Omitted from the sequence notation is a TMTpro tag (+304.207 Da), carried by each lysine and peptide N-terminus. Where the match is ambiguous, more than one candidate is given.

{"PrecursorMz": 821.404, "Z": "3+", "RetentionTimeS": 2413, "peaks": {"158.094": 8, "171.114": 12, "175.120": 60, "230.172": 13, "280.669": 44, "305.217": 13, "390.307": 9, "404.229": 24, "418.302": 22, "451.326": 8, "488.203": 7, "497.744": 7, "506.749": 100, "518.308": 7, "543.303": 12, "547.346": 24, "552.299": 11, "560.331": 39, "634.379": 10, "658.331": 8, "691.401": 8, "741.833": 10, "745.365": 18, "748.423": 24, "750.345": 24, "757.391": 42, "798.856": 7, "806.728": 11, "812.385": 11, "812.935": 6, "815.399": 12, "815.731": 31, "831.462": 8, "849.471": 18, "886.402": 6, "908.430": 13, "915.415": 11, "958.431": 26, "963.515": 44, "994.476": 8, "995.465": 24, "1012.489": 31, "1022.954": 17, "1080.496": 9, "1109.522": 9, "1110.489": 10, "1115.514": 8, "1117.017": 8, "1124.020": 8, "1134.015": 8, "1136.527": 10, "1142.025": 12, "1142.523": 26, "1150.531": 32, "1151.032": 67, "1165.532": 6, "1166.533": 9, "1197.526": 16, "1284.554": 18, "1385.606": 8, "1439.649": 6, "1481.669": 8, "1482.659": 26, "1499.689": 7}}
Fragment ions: 158.094 = y1-NH3, 175.120 = y1, 280.669 = y5++, 305.217 = tag ion, 390.307 = a1, 404.229 = y4, 418.302 = b1, 488.203 = int PTSSD, 497.744 = y9-H2O++, 506.749 = y9++, 543.303 = y5-NH3, 547.346 = b2, 560.331 = y5, 634.379 = b3, 658.331 = y6-NH3, 691.401 = b4, 741.833 = y14-NH3++, 745.365 = y7-NH3, 748.423 = b5, 750.345 = y14++, 798.856 = y15-NH3++, 815.399 = parent-H2O+++, 815.731 = parent-NH3+++, 831.462 = b6-H2O, 849.471 = b6, 886.402 = y17++, 908.430 = y8-NH3, 958.431 = y19++, 963.515 = b7, 994.476 = y9-H2O, 995.465 = y9-NH3, 1012.489 = y9, 1022.954 = y20++, 1110.489 = y10-NH3, 1197.526 = y11-NH3, 1284.554 = y12-NH3, 1385.606 = y13-NH3, 1481.669 = y14-H2O, 1482.659 = y14-NH3, 1499.689 = y14
Potential peptides:
- LESGGTNPTSSDSYSDRASAR | firm, 99%
Modified residues: only the fixed ones | Chemical formula: C93[13C]7H161N29[15N]2O41 | Calculated mass: 2461.1642 Da | Intensity explained: 70% | Cleavages seen: 11 of 20 | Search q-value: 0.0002 | Protein: Protein phosphatase 1 regulatory subunit 12B (Ppp1r12b, Q8BG95) | Position in protein: 831-851 | Protein's organism: Mus musculus | Observed mass: 2461.190 Da | Stretches of unproven order: P8-D12, S13-D16, A18-A20

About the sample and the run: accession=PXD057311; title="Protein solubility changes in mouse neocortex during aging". The sample comes from Mus musculus. Proteins were proteolysed with trypsin. Instrument: Orbitrap Exploris 480; fragmentation: HCD.